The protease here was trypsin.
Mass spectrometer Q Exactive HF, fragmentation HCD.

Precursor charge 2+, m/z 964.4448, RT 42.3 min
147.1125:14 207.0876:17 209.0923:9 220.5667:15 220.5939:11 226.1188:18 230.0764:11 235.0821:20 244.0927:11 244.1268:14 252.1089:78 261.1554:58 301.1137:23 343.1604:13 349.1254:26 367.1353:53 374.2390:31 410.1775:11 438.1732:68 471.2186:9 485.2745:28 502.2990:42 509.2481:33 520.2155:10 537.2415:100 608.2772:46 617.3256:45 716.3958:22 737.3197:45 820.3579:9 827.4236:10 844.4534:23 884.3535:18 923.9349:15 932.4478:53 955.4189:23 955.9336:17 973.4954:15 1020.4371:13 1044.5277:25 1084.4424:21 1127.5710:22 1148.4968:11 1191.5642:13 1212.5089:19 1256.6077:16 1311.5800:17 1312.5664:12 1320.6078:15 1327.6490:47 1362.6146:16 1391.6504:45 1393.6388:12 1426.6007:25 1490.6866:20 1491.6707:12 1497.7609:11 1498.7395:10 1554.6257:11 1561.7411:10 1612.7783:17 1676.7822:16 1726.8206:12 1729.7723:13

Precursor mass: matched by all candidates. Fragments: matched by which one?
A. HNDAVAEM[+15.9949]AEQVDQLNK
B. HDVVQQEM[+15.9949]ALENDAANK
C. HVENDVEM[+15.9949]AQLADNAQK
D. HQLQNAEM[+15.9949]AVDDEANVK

Option: A; peptide: HNDAVAEM[+15.9949]AEQVDQLNK. Count of matched b and y ions: 24 for A, 2 for B, 1 for C and 1 for D.

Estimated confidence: confident
Ions assigned:
ion	m/z
y1	147.1125
int ND	230.0764
b2-NH3	235.0821
int DQ	244.0927
y2-NH3	244.1268
b2	252.1089
y2	261.1554
int NDA	301.1137
int QVD	343.1604
b3-H2O	349.1254
b3	367.1353
y3	374.2390
a4	410.1775
b4	438.1732
int QVDQ	471.2186
y4-NH3	485.2745
y4	502.2990
a5	509.2481
b5-NH3	520.2155
b5	537.2415
b6	608.2772
y5	617.3256
y6	716.3958
b7	737.3197
b8-CH4SO	820.3579
y7-NH3	827.4236
y7	844.4534
b8	884.3535
precursor-CH4SO^2	932.4478
precursor-NH3^2	955.9336
y8	973.4954
b10-CH4SO	1020.4371
y9	1044.5277
b10	1084.4424
y10-CH4SO	1127.5710
b11-CH4SO	1148.4968
y10	1191.5642
b11	1212.5089
y11-CH4SO	1256.6077
y11	1320.6078
y12-CH4SO	1327.6490
y12	1391.6504
b13	1426.6007
y14-CH4SO	1497.7609
y14	1561.7411
y15-CH4SO	1612.7783
y15	1676.7822
y16-CH4SO	1726.8206